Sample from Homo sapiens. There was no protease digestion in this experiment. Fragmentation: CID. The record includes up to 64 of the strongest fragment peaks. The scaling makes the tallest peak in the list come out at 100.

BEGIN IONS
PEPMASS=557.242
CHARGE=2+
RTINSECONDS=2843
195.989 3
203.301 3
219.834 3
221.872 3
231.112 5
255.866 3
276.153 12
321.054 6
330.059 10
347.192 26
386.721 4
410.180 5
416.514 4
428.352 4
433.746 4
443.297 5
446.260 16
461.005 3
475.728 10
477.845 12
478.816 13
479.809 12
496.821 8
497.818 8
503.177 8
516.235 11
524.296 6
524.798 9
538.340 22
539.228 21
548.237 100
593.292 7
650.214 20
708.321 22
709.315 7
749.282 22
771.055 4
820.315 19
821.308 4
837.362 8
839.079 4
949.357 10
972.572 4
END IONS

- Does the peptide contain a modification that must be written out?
  Yes, as follows: oxidation on M5.

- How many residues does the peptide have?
  The peptide has 9 residues.

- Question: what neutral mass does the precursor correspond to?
  1112.469 Da; that is (m/z − 1.00728) times 2.

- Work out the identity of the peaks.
  276.153 y2 | 347.192 y3 | 410.180 y7-H2O 2+ | 446.260 y4 | 503.177 b4-H2O | 548.237 precursor-H2O 2+ | 593.292 y5 | 650.214 b5-H2O | 708.321 y6 | 749.282 b6-H2O | 820.315 b7-H2O | 837.362 y7 | 949.357 b8-H2O

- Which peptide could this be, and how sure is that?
    EFEDM[+15.9949]VAEK (0.99)

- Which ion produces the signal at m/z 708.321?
  Ion y6 is the peak at m/z 708.321: the last 6 residues (DMVAEK), charge 1+.

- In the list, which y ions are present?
  y2, y3, y4, y5, y6 and y7.

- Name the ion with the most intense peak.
  Identity of m/z 548.237: precursor-H2O 2+ - the whole peptide after loss of water.